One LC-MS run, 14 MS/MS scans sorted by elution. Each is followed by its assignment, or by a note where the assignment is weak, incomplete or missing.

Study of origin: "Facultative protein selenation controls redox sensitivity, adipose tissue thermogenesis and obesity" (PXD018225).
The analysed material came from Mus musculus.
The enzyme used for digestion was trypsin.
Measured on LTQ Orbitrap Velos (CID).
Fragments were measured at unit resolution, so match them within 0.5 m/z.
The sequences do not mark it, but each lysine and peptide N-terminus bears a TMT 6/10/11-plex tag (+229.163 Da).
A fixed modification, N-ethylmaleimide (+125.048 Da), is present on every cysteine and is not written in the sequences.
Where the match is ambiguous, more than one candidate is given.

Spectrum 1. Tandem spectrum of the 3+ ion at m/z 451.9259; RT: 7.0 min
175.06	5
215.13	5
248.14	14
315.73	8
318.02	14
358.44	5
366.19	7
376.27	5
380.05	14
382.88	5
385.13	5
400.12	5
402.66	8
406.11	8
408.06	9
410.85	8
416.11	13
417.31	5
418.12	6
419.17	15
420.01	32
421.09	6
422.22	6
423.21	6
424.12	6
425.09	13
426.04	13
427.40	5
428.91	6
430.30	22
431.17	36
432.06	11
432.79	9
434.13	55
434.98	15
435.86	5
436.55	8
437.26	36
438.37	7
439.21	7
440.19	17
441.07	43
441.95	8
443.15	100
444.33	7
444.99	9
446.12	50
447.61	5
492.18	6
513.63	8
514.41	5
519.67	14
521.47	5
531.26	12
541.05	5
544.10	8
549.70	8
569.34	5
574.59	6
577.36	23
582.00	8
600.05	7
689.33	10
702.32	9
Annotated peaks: nothing assigned
Best match: unknown

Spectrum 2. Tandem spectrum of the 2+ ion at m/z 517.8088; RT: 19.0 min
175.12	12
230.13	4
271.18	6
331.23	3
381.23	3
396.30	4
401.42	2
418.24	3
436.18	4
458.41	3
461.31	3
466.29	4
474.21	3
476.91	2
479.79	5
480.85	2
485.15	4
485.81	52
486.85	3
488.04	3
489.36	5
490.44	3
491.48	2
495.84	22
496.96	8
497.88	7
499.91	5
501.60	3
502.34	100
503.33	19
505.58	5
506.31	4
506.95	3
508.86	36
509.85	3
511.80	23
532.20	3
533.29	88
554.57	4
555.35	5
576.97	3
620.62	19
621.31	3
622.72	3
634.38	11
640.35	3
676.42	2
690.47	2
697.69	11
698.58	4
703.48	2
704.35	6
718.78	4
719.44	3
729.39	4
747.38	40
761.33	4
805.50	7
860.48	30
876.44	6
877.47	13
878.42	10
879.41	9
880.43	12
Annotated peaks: y1 at 175.12; y2-NH3 at 271.18; b1 at 331.23; y3 at 401.42; b2 at 418.24; y4 at 502.34; y4 13C at 503.33; parent-H2O++ at 508.86; b3 at 533.29; b4 at 634.38; y6 at 704.35; a5 at 719.44; b5-H2O at 729.39; b5 at 747.38; b6 at 860.48
Best match: TSDTIIR (likely)

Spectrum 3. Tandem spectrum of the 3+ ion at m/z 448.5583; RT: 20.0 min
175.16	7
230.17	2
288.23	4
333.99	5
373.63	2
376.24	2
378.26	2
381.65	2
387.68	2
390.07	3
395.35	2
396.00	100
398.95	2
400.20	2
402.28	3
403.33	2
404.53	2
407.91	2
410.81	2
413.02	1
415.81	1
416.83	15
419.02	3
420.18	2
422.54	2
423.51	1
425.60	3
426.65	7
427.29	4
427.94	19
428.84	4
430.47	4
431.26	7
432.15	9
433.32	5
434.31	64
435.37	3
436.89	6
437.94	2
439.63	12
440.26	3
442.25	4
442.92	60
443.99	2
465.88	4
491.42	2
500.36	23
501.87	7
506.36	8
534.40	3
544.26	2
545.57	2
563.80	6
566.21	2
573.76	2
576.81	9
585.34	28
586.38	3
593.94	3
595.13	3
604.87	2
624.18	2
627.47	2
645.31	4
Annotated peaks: nothing assigned
Best match: not identified

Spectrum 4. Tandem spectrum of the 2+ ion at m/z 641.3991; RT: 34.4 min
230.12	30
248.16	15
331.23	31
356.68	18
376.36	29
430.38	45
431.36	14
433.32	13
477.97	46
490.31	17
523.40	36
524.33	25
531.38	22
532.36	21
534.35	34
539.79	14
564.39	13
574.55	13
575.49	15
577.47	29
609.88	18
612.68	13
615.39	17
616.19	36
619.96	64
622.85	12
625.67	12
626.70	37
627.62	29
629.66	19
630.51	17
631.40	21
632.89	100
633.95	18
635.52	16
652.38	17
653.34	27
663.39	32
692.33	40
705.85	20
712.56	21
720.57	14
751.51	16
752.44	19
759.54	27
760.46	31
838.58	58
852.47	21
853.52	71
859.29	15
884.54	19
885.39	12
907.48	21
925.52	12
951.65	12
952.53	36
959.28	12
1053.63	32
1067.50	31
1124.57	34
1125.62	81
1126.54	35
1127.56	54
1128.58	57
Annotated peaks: b1 at 331.23; y1 at 376.36; b2 at 430.38; b2 13C at 431.36; y2 at 523.40; b3 at 531.38; parent-H2O++ at 632.89; y3 at 652.38; y4 at 751.51; b5 at 759.54; y5 at 852.47; y6 at 951.65
Best match: TVTVEFK (very likely)

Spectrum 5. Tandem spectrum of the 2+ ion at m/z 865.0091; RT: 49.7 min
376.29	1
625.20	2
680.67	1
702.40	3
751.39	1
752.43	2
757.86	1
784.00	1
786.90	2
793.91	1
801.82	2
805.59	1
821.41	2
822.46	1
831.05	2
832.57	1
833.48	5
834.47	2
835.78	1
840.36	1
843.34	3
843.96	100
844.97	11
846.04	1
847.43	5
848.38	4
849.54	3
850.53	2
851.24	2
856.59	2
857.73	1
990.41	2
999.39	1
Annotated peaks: nothing assigned
Best match: unknown

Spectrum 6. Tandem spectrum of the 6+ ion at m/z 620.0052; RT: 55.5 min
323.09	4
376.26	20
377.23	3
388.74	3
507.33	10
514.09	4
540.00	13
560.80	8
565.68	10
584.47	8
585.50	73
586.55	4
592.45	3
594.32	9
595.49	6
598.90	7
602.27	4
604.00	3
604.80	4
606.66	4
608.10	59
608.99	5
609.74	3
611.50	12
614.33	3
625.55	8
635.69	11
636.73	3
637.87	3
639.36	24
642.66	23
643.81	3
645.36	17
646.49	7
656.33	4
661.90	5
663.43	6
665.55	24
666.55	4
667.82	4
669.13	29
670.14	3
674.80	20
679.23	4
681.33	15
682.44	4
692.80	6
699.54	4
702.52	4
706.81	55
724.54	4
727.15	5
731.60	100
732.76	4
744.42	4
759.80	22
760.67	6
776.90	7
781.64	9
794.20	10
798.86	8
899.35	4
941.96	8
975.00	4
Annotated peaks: nothing assigned
Best match: not identified

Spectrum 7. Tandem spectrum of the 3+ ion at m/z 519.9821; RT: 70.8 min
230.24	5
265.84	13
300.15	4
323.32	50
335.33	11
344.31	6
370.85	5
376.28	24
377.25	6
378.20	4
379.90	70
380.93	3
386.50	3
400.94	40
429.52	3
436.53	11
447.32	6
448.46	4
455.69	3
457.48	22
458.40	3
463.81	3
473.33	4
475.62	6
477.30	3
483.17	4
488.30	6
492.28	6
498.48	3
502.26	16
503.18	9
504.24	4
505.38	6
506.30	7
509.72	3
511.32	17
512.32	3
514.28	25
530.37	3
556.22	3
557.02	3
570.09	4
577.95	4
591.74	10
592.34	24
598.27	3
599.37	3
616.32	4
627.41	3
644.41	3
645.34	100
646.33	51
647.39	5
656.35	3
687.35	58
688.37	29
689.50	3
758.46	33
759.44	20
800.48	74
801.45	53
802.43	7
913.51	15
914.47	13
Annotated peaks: y3++ at 265.84; y4++ at 323.32; y1 at 376.28; y1 13C at 377.25; y5++ at 379.90; b5++ at 400.94; y6++ at 436.53; b6++ at 457.48; parent-H2O+++ at 514.28; b9++ at 591.74; y4 at 645.34; y4 13C at 646.33; b4 at 687.35; b4 13C at 688.37; y5 at 758.46; y5 13C at 759.44; b5 at 800.48; b6 at 913.51
Best match: ISQEILDPGK (very likely)

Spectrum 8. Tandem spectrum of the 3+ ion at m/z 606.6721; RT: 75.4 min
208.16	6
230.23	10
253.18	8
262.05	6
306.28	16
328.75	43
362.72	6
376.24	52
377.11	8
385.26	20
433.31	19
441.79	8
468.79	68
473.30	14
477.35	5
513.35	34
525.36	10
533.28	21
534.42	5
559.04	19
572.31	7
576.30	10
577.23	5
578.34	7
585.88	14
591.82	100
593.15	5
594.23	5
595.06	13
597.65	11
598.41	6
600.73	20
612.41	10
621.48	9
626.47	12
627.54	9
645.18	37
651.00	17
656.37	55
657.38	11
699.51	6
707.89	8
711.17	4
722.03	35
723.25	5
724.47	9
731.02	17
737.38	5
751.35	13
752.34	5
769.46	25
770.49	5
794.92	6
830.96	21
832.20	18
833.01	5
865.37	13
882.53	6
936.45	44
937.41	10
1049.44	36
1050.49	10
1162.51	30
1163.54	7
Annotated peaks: y1 at 376.24; y1 13C at 377.11; y4++ at 385.26; b6++ at 433.31; y5++ at 441.79; b7++ at 468.79; y2-H2O at 473.30; y6++ at 477.35; b8++ at 525.36; parent-H2O+++ at 600.73; y9++ at 626.47; b11++ at 722.03; y4-H2O at 751.35; y4 at 769.46; y4 13C at 770.49; b6 or y5-NH3 at 865.37; y5 at 882.53; b7 at 936.45; b7 13C at 937.41; b8 at 1049.44; b8 13C at 1050.49
Best match: YSSRAAALFMDK (likely)

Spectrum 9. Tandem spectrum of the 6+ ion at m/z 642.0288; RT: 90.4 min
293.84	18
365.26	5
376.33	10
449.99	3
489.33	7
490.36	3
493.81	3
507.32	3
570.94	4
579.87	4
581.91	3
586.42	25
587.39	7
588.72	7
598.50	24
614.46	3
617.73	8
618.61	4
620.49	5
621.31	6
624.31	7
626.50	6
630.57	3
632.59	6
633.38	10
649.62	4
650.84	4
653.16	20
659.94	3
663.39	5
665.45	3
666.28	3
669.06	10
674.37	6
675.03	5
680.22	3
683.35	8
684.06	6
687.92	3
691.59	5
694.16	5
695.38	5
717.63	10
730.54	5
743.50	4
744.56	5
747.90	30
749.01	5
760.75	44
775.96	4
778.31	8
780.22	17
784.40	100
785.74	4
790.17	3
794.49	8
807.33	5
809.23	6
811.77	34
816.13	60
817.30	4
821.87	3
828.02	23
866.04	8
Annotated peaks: nothing assigned
Best match: none found

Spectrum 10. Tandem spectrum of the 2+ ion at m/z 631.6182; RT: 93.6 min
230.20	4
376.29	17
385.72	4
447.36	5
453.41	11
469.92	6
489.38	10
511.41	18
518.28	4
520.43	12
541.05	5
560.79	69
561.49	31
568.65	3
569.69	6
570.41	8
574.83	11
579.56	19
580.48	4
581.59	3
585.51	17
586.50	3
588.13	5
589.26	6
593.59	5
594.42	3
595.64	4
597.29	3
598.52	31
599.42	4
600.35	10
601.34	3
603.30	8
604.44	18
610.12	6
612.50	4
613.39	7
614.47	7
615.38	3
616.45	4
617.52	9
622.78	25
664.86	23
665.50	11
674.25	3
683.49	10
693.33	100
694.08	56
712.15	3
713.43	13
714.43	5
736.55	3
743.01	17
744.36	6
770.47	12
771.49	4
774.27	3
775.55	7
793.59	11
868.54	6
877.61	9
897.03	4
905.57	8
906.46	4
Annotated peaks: nothing assigned
Best match: none found

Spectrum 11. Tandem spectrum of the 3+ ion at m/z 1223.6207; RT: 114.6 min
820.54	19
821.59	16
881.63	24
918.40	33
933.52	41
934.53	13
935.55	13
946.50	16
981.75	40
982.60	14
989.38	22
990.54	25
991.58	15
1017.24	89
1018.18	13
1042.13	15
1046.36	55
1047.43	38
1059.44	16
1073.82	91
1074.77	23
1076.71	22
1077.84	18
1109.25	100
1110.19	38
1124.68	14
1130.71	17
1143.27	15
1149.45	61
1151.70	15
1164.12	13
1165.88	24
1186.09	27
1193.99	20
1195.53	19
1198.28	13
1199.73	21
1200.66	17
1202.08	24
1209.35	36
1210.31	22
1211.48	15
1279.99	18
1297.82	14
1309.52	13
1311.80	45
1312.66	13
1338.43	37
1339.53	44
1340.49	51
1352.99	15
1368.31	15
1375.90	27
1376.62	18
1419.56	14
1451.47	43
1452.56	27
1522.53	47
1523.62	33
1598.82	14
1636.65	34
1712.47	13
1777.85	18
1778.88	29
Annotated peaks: nothing assigned
Best match: no confident match

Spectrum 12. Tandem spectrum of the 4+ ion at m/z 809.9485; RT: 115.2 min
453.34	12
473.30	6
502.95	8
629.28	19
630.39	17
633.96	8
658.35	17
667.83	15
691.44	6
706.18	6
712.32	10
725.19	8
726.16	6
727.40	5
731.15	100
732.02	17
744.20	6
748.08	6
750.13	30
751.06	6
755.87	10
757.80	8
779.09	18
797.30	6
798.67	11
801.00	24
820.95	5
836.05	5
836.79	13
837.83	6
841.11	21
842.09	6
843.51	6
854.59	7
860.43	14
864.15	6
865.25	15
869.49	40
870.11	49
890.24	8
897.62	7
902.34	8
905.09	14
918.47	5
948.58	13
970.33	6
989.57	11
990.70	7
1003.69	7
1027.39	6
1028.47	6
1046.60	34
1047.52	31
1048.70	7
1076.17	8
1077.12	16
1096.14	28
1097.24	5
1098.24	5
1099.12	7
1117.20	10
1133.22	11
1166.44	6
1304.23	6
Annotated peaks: nothing assigned
Best match: unknown

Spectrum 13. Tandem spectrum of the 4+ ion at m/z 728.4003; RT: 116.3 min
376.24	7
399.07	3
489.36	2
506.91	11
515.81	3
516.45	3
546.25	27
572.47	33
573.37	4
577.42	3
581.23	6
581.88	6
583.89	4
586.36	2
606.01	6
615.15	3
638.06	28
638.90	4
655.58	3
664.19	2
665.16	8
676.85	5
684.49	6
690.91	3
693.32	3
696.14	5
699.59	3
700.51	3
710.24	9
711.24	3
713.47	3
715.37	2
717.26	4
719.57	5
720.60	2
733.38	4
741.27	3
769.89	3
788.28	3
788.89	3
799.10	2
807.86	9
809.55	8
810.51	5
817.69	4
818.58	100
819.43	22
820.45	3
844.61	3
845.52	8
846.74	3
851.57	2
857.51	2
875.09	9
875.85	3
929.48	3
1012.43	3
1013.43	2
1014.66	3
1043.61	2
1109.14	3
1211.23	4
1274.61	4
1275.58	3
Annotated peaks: nothing assigned
Best match: unidentified

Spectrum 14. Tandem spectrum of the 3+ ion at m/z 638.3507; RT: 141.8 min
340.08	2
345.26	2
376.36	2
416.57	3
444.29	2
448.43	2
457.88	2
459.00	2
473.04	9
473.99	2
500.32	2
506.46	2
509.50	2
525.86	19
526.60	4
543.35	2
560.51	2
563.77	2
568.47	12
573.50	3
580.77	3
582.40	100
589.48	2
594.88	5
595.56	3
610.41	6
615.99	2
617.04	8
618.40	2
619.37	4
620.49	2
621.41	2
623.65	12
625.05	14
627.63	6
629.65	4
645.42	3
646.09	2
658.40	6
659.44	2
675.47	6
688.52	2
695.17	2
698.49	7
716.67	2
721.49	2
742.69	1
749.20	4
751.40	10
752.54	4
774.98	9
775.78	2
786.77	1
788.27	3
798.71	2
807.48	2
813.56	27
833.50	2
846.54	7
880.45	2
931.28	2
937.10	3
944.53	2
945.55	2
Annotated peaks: nothing assigned
Best match: unidentified